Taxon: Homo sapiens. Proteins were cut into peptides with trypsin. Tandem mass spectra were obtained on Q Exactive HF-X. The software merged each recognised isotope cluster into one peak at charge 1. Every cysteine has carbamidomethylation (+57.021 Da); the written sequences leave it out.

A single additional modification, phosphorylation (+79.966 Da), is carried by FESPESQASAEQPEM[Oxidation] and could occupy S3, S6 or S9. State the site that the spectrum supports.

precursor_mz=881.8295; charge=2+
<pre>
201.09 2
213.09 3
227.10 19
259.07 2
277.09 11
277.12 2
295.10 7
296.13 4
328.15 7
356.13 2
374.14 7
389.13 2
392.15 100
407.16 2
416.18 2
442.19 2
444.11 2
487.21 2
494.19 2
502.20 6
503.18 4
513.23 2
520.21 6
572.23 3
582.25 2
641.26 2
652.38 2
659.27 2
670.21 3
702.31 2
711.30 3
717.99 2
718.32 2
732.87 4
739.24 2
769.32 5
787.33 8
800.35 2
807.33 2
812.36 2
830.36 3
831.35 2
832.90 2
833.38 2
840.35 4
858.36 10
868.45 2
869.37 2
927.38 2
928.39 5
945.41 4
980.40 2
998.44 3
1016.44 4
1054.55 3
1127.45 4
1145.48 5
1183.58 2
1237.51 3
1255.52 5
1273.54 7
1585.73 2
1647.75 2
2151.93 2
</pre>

The modified site is S3, giving FES[Phospho]PESQASAEQPEM[Oxidation]. b3 at 444.11 and b5 at 670.21 will fit S3 but will not fit S6. The evidence from b3 at 444.11, b5 at 670.21 and y7 at 807.33 fits S3 and not S9.

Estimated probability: 99%
What each peak is: 201.09 is int(AE) | 227.10 is int(PE) | 277.09 is y2-H2O | 277.12 is b2 | 295.10 is y2 | 328.15 is y3-CH4SO | 374.14 is y3-H2O | 392.15 is y3 | 416.18 is int(ESQA) | 442.19 is int(PESQ) | 444.11 is b3 | 502.20 is y4-H2O | 503.18 is y4-NH3 | 513.23 is int(PESQA) | 520.21 is y4 | 572.23 is b5-H3PO4 | 659.27 is b6-H3PO4 | 670.21 is b5 | 739.24 is b6-H2O | 787.33 is b7-H3PO4 | 807.33 is y7 | 858.36 is b8-H3PO4 | 1016.44 is b10-H3PO4 | 1145.48 is b11-H3PO4 | 1273.54 is b12-H3PO4